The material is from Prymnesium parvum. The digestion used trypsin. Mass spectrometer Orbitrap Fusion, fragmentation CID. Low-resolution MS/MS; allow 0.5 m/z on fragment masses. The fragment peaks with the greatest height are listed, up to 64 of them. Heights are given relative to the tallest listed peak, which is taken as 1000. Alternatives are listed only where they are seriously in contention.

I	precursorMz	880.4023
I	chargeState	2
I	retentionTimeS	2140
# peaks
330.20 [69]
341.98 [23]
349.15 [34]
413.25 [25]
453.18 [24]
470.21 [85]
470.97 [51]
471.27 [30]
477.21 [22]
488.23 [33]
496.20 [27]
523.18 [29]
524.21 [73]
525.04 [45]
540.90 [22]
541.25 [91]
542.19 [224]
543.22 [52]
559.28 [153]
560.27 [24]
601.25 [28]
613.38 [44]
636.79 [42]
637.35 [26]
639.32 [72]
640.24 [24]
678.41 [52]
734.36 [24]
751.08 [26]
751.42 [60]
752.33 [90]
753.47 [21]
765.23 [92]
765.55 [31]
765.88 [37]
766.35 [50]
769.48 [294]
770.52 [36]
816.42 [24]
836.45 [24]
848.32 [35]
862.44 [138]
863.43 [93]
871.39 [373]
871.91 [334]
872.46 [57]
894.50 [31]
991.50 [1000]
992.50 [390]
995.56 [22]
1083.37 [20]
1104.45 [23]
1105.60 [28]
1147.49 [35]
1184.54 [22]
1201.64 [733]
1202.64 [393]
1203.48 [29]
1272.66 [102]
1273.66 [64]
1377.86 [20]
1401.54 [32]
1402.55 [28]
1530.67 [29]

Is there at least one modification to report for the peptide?
The answer is no.

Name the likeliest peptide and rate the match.
QTEEAPLPESSNQSSR (firm, 99%)

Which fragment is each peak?
349.15	y3
470.21	b4-H2O
477.21	y4
488.23	b4
541.25	b5-H2O
542.19	b5-NH3
543.22	b5-NH3 isotope
559.28	b5
560.27	b5 isotope
639.32	b6-NH3
640.24	b6-NH3 isotope
678.41	y6
751.42	b7-H2O
752.33	b7-NH3
753.47	b7-NH3 isotope
765.23	y7
765.88	y14++
769.48	b7
770.52	b7 isotope
816.42	y15++
871.39	precursor-H2O++
894.50	y8
991.50	y9
992.50	y9 isotope
995.56	b9
1184.54	y11-NH3
1201.64	y11
1202.64	y11 isotope
1272.66	y12
1273.66	y12 isotope
1530.67	y14

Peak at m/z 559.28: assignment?
At m/z 559.28: b5, corresponding to the first 5 residues (QTEEA), charge 1+.

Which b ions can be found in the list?
b4, b5, b7 and b9.

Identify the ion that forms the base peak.
That peak, m/z 991.50, is y9: the last 9 residues (PESSNQSSR), charge 1+.

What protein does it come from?
Uncharacterized protein (AB1Y20_019270, A0AB34JS19), residues 87 to 102.